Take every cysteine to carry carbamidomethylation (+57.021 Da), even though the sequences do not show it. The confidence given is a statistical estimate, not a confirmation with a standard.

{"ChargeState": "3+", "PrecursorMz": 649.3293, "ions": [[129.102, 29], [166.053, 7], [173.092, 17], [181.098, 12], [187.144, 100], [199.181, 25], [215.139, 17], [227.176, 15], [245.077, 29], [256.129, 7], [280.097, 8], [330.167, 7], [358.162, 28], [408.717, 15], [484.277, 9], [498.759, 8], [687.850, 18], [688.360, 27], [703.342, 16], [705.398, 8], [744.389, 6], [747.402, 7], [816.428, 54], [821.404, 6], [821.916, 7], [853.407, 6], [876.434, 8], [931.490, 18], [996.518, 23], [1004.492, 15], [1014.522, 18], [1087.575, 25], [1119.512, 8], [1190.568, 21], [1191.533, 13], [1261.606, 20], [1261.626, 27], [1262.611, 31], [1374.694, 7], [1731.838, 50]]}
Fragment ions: 129.102 is y1-H2O, 187.144 is a2, 215.139 is b2, 330.167 is b3, 358.162 is int IDE, 687.850 is y12++, 744.389 is y13++, 747.402 is y6, 876.434 is y7, 1004.492 is y8, 1119.512 is y9, 1190.568 is y10, 1261.606 is y11, 1374.694 is y12, 1731.838 is y15
Top candidate: TIDEILAADQEDESLRK
Match probability: 99%
Other candidates: none found
PTMs: none
Formula: C81H136N22O33
Mass error: +1.1 ppm
Matched intensity: 44%
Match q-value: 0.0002

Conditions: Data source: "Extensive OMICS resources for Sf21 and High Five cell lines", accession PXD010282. Species in the dataset: Spodoptera frugiperda and Trichoplusia ni. Recorded for this sample: strain: High Five; material: cells; extract: tryptic peptides, high pH reversed-phase prefractionated; method: MaxQuant Andromeda peak list, HCD FTMS. Protease: trypsin. The software merged each recognised isotope cluster into one peak at charge 1.